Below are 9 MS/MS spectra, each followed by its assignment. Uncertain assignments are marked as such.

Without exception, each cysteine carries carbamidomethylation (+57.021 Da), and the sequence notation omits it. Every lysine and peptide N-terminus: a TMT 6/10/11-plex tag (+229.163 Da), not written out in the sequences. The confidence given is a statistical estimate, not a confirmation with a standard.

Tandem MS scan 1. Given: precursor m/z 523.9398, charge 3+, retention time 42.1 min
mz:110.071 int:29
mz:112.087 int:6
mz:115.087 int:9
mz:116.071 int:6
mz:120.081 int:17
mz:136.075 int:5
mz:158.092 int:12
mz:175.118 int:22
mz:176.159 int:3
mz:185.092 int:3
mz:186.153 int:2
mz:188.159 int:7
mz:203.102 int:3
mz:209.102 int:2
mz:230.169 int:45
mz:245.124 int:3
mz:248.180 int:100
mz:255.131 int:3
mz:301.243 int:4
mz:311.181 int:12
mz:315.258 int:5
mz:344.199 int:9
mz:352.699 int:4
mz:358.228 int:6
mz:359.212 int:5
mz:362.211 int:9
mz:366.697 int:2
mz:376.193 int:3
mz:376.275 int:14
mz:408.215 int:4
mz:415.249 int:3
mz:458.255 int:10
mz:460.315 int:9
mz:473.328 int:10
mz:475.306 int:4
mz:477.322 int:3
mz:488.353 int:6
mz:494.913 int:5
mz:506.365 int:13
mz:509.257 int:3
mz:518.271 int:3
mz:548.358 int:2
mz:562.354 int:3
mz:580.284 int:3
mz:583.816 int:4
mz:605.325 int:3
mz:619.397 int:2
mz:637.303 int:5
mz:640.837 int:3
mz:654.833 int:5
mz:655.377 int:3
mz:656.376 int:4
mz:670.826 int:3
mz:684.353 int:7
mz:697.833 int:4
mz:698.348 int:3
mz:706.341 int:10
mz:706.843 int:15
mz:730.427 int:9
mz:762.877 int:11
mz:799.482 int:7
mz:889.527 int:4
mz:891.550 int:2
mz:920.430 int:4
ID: GGNFSGR(+28.03)GGFGGSR (85%)
Mods: dimethylation on R7 | Elemental formula: C64[13C]4H105N22[15N]O20 | Measured neutral mass: 1568.798 Da
Peak labels: 175.118 -> y1 | 376.193 -> y4 | 580.284 -> y6 | 637.303 -> y7 | 458.255 -> b3 | 605.325 -> b4 | 654.833 -> b12++ | 698.348 -> b13++ | 158.092 -> y1-NH3 | 245.124 -> y2-NH3 | 112.087 -> imm(R-NH3) | 120.081 -> imm(F) | 230.169 -> cleaved tag

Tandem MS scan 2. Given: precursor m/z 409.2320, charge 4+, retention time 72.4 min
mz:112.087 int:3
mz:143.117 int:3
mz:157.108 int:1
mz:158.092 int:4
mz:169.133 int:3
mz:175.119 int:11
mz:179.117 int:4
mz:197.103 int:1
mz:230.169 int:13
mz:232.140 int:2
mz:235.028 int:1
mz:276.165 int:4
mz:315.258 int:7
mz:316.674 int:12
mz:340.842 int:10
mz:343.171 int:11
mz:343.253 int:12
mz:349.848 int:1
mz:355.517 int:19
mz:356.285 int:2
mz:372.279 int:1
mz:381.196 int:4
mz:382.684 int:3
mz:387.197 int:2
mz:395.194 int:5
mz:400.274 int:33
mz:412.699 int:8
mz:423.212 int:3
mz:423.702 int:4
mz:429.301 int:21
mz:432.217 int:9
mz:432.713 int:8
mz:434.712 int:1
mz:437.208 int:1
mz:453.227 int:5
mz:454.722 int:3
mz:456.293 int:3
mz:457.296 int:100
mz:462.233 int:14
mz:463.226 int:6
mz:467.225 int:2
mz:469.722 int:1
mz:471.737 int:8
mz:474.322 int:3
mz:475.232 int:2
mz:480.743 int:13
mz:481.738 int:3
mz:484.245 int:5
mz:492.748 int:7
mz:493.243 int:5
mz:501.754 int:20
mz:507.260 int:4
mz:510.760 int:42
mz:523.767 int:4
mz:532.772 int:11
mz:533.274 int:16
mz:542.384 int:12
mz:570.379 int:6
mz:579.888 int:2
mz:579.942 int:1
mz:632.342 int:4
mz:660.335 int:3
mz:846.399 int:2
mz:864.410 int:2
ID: LGGIPVGVVAVETR with a calcium ion in place of two protons (+37.947 Da); the site is not settled (90%)
Protein: Acetyl-CoA carboxylase 1 (Acaca, Q5SWU9) | Location: 1977-1990 | Measured neutral mass: 1632.899 Da
Peak labels: 175.119 -> y1 | 276.165 -> y2 | 434.712 -> y8++ | 484.245 -> y9++ | 532.772 -> y10++ | 343.253 -> b1 | 400.274 -> b2 | 457.296 -> b3 | 570.379 -> b4 | 157.108 -> y1-H2O | 158.092 -> y1-NH3 | 523.767 -> y10-H2O++ | 315.258 -> a1 | 372.279 -> a2 | 429.301 -> a3 | 542.384 -> a4 | 112.087 -> imm(R-NH3) | 230.169 -> cleaved tag

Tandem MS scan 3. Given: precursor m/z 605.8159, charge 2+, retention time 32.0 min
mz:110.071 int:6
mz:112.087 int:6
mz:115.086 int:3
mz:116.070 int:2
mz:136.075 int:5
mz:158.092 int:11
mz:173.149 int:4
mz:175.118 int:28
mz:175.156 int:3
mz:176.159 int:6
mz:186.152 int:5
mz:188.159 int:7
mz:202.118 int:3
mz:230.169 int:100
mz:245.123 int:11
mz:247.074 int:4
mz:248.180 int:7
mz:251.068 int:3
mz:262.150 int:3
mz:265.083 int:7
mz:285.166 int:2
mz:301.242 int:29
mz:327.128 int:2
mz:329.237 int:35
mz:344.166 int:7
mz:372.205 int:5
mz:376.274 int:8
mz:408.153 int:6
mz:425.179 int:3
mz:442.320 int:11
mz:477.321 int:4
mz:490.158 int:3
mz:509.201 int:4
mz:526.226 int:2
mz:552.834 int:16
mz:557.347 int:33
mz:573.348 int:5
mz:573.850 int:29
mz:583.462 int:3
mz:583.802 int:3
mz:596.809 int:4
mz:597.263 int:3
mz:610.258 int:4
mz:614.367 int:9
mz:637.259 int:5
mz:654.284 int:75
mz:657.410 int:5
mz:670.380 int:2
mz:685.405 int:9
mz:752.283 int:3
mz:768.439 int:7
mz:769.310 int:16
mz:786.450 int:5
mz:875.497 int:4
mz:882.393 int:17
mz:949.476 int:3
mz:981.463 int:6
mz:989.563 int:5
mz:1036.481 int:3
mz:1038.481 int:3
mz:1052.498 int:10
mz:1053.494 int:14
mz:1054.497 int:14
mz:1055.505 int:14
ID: VIDGATM(+31.99)SR (90%)
Mods: dioxidation on M7 | Elemental formula: C46[13C]4H88N13[15N]O18S | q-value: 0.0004 | Protein: Lipoamide acyltransferase component of branched-chain alpha-keto acid dehydrogenase complex, mitochondrial (Dbt, P53395) | Location: 454-462 | Measured neutral mass: 1209.617 Da
Peak labels: 175.118 -> y1 | 262.150 -> y2 | 425.179 -> y3 | 526.226 -> y4 | 597.263 -> y5 | 654.284 -> y6 | 769.310 -> y7 | 882.393 -> y8 | 329.237 -> b1 | 442.320 -> b2 | 557.347 -> b3 | 614.367 -> b4 | 685.405 -> b5 | 786.450 -> b6 | 949.476 -> b7 | 158.092 -> y1-NH3 | 245.123 -> y2-NH3 | 408.153 -> y3-NH3 | 509.201 -> y4-NH3 | 637.259 -> y6-NH3 | 752.283 -> y7-NH3 | 768.439 -> b6-H2O | 301.242 -> a1 | 657.410 -> a5 | 596.809 -> precursor-H2O++ | 247.074 -> int. TM(+31.99)-H2O | 251.068 -> int. M(+31.99)S | 265.083 -> int. TM(+31.99) | 112.087 -> imm(R-NH3) | 230.169 -> cleaved tag

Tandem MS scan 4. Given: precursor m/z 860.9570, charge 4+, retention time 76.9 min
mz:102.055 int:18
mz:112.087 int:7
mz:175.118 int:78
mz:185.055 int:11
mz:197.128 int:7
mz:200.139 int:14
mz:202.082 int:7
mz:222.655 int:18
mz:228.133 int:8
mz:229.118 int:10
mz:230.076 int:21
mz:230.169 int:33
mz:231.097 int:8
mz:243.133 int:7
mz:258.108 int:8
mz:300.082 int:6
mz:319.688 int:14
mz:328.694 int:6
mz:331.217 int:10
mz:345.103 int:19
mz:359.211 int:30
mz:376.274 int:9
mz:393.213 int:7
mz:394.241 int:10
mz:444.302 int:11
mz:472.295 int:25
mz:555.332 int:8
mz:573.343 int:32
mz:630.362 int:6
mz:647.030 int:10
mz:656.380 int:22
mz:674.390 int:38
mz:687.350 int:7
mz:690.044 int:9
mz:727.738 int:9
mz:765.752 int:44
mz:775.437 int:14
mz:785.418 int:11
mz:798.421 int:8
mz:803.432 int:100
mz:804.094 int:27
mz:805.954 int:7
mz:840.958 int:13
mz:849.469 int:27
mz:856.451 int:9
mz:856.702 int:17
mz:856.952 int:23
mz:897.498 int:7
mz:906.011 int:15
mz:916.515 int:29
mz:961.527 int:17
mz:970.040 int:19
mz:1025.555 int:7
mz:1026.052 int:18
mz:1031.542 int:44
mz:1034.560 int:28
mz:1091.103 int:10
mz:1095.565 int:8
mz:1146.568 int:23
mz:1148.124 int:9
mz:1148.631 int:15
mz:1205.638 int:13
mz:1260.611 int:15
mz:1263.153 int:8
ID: ELTTEIDN(+0.98)NIEQISSYKSEITELRR (90%) / ELTTEIDNN(+0.98)IEQISSYKSEITELRR (5%)
The site of the modification is ambiguous.
Mods: deamidation on N8 | Elemental formula: C142[13C]8H248N36[15N]2O53 | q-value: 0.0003 | Protein: Keratin, type I cytoskeletal 10 (KRT10, P13645) | Location: 346-370 | Measured neutral mass: 3439.799 Da
Peak labels (top candidate): 175.118 -> y1 | 331.217 -> y2 | 444.302 -> y3 | 222.655 -> y3++ | 394.241 -> y6++ | 805.954 -> y11++ | 849.469 -> y12++ | 906.011 -> y13++ | 970.040 -> y14++ | 647.030 -> y14+++ | 1034.560 -> y15++ | 690.044 -> y15+++ | 1091.103 -> y16++ | 727.738 -> y16+++ | 1148.124 -> y17++ | 765.752 -> y17+++ | 1205.638 -> y18++ | 804.094 -> y18+++ | 359.211 -> b1 | 472.295 -> b2 | 573.343 -> b3 | 674.390 -> b4 | 803.432 -> b5 | 916.515 -> b6 | 1031.542 -> b7 | 1146.568 -> b8 | 1260.611 -> b9 | 1263.153 -> b18++ | 328.694 -> y5-H2O++ | 840.958 -> y12-NH3++ | 897.498 -> y13-NH3++ | 961.527 -> y14-NH3++ | 1025.555 -> y15-H2O++ | 1026.052 -> y15-NH3++ | 555.332 -> b3-H2O | 656.380 -> b4-H2O | 785.418 -> b5-H2O | 775.437 -> a5 | 856.451 -> precursor-H2O++++ | 856.702 -> precursor-NH3++++ | 200.139 -> int. NI-CO | 202.082 -> int. N(+0.98)N-CO | 228.133 -> int. NI | 229.118 -> int. ID | 230.076 -> int. N(+0.98)N | 231.097 -> int. TE | 243.133 -> int. EI | 258.108 -> int. EQ | 345.103 -> int. DN(+0.98)N | 102.055 -> imm(E) | 112.087 -> imm(R-NH3) | 230.169 -> cleaved tag | 856.952 -> precursor-NH3++++ 13C | 1148.631 -> y17++ 13C

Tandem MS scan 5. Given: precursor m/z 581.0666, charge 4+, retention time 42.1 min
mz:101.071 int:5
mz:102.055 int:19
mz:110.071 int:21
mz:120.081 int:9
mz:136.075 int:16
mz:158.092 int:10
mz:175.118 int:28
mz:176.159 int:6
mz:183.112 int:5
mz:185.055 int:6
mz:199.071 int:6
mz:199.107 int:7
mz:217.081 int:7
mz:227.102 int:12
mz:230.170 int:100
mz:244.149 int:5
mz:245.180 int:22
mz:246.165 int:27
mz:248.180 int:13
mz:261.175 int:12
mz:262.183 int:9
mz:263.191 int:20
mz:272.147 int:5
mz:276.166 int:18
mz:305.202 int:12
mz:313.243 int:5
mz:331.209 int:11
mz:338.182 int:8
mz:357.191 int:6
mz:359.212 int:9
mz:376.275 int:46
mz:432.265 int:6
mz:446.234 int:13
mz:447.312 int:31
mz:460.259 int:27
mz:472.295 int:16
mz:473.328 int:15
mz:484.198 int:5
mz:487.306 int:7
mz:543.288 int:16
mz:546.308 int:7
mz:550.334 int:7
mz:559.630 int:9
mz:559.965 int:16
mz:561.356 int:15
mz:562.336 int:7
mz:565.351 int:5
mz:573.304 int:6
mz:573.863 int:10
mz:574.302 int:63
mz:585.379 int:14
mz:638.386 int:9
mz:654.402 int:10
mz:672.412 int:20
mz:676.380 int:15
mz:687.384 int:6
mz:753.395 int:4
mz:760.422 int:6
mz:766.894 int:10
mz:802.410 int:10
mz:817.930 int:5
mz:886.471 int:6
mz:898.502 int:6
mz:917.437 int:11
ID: TENLDDEEKLN(+0.98)NAK (70%) / TENLDDEEKLNN(+0.98)AK (30%)
The site of the modification is ambiguous.
Protein: Plastin-2 (Lcp1, Q61233) | Location: 571-584 | Measured neutral mass: 2320.237 Da
Peak labels (top candidate): 376.275 -> y1 | 447.312 -> y2 | 561.356 -> y3 | 676.380 -> y4 | 573.863 -> y6++ | 638.386 -> y7++ | 760.422 -> y9++ | 817.930 -> y10++ | 460.259 -> b2 | 574.302 -> b3 | 687.384 -> b4 | 802.410 -> b5 | 917.437 -> b6 | 766.894 -> b9++ | 565.351 -> y6-NH3++ | 432.265 -> a2 | 546.308 -> a3 | 102.055 -> imm(E) | 230.170 -> cleaved tag

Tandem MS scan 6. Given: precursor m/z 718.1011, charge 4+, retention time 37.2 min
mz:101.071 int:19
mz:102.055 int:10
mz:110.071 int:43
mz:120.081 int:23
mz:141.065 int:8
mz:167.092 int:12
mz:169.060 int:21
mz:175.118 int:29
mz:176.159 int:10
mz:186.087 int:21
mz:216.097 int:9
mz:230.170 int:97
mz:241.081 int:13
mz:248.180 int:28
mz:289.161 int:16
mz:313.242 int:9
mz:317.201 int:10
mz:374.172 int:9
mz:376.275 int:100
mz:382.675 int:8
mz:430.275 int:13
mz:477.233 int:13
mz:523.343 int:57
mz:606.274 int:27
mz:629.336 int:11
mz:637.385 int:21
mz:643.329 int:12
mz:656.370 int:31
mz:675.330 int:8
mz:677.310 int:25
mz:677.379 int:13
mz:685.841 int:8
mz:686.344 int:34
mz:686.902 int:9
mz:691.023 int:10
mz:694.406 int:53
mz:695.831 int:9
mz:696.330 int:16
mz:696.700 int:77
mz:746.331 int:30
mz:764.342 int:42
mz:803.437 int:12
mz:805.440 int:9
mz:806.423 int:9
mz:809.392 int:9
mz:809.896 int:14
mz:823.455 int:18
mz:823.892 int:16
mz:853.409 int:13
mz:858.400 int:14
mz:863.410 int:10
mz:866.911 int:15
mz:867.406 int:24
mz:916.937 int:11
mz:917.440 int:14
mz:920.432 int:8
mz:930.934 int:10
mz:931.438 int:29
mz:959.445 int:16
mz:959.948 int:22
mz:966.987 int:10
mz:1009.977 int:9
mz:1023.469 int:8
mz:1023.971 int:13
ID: SCEASVGQGERPSASQGQEGNFK as its M+1 isotope (95%)
Mods: only the fixed ones | Elemental formula: C112[13C]8H192N34[15N]2O43S | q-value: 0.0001 | Protein: GTPase IMAP family member 8 (Gimap8, Q75N62) | Location: 19-41 | Measured neutral mass: 2868.375 Da (M+1 peak)
Peak labels: 376.275 -> y1 | 523.343 -> y2 | 637.385 -> y3 | 694.406 -> y4 | 823.455 -> y5 | 317.201 -> b1 | 477.233 -> b2 | 606.274 -> b3 | 677.310 -> b4 | 764.342 -> b5 | 863.410 -> b6 | 920.432 -> b7 | 695.831 -> b11++ | 866.911 -> b15++ | 930.934 -> b16++ | 959.445 -> b17++ | 1023.469 -> b18++ | 677.379 -> y4-NH3 | 805.440 -> y5-H2O | 806.423 -> y5-NH3 | 746.331 -> b5-H2O | 858.400 -> b15-NH3++ | 186.087 -> int. GQ | 216.097 -> int. SQ | 101.071 -> imm(Q) | 102.055 -> imm(E) | 120.081 -> imm(F) | 230.170 -> cleaved tag | 696.330 -> b11++ 13C | 867.406 -> b15++ 13C | 931.438 -> b16++ 13C | 959.948 -> b17++ 13C | 1023.971 -> b18++ 13C

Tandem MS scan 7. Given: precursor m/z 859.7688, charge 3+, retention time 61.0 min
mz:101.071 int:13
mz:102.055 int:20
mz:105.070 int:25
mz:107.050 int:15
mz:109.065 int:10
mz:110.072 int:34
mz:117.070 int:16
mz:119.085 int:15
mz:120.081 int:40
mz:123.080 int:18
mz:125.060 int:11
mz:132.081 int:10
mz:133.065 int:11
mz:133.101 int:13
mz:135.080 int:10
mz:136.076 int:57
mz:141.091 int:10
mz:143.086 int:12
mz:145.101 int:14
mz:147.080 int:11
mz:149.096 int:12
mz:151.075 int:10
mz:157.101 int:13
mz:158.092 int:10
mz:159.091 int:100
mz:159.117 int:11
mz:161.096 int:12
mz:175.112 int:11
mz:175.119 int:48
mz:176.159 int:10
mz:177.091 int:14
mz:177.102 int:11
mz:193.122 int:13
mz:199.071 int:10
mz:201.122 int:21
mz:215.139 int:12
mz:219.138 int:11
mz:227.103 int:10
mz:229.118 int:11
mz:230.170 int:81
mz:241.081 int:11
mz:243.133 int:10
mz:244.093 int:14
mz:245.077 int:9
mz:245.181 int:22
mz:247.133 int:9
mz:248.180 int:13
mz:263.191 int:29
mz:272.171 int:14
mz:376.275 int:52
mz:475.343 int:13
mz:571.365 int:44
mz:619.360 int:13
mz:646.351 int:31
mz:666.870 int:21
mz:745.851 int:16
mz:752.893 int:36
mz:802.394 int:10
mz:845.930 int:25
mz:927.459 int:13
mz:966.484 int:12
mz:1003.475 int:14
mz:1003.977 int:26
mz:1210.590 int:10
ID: LIDERDECTELIVDLTQER as its M+1 isotope (60%)
Measured neutral mass: 2576.285 Da (M+1 peak)
Peak labels: 175.119 -> y1 | 646.351 -> y5 | 1003.475 -> y16++ | 571.365 -> b3 | 745.851 -> b10++ | 802.394 -> b11++ | 158.092 -> y1-NH3 | 101.071 -> imm(Q) | 102.055 -> imm(E) | 230.170 -> cleaved tag | 1003.977 -> y16++ 13C

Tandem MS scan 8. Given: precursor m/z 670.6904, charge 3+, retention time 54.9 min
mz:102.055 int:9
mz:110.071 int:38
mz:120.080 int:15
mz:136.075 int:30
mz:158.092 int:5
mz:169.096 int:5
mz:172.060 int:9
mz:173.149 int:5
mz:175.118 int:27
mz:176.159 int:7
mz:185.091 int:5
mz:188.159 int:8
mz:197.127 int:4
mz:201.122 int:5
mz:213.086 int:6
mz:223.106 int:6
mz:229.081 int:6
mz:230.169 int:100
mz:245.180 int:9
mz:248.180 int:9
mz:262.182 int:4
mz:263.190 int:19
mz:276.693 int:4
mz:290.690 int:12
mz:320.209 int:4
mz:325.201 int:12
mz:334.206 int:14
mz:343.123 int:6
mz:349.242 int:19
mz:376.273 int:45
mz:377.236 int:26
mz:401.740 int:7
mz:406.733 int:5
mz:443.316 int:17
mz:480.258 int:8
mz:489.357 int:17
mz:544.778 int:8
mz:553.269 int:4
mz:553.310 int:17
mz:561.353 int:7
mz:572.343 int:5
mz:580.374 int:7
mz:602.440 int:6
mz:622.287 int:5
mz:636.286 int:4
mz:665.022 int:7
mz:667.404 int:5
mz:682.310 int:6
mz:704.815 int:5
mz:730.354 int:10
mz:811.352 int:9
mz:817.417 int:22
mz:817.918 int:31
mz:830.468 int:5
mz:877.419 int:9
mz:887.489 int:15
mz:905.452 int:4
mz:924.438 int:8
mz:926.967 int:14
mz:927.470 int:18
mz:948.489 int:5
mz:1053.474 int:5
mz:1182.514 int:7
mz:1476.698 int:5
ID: FPAASSDNTEHLIK and a sodium ion in place of a proton (+21.982 Da), position not fixed by the fragments (40%)
Measured neutral mass: 2009.049 Da
Peak labels: 376.273 -> y1 | 489.357 -> y2 | 245.180 -> y2++ | 602.440 -> y3 | 553.310 -> y7++ | 817.417 -> y13++ | 377.236 -> b1 | 905.452 -> b7 | 704.815 -> b11++ | 349.242 -> a1 | 110.071 -> imm(H) | 120.080 -> imm(F) | 230.169 -> cleaved tag | 817.918 -> y13++ 13C

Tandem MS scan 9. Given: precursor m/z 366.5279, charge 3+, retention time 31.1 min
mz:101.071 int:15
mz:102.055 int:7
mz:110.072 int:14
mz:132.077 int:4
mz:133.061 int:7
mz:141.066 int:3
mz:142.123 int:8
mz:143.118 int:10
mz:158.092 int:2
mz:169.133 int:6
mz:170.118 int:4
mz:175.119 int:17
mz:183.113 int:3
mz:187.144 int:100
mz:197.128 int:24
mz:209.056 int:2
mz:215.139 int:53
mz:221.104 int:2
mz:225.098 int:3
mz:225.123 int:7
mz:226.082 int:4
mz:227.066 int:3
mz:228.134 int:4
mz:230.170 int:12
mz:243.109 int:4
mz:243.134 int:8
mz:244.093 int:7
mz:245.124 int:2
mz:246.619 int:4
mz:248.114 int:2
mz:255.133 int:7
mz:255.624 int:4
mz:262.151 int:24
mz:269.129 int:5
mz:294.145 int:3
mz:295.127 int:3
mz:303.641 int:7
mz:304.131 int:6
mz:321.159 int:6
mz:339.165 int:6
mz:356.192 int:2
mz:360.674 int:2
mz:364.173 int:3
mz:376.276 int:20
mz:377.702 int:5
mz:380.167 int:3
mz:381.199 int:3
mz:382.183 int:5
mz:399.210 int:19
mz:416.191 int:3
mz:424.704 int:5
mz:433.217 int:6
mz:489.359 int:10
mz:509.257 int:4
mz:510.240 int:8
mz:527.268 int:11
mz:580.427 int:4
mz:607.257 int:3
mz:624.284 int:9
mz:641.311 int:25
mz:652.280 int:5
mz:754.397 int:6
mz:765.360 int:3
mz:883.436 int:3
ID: EQDLVSR, carrying a sodium ion in place of a proton (+21.982 Da) at an undetermined site (40%)
Measured neutral mass: 1096.562 Da
Peak labels: 175.119 -> y1 | 262.151 -> y2 | 381.199 -> b1 | 509.257 -> b2 | 624.284 -> b3 | 158.092 -> y1-NH3 | 245.124 -> y2-NH3 | 607.257 -> b3-NH3 | 101.071 -> imm(Q) | 230.170 -> cleaved tag

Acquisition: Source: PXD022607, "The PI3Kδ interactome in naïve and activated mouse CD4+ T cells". This one is from Mus musculus. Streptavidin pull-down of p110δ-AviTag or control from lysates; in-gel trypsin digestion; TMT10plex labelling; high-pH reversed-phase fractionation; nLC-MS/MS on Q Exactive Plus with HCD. Sample details: material: CD4+ T cell blasts; extract: streptavidin affinity purification; mixed: p110δ-AviTag vs control pull-down, unstimulated vs TCR-stimulated. Enzyme: trypsin. The measurements used Q Exactive Plus as the mass spectrometer and HCD for fragmentation.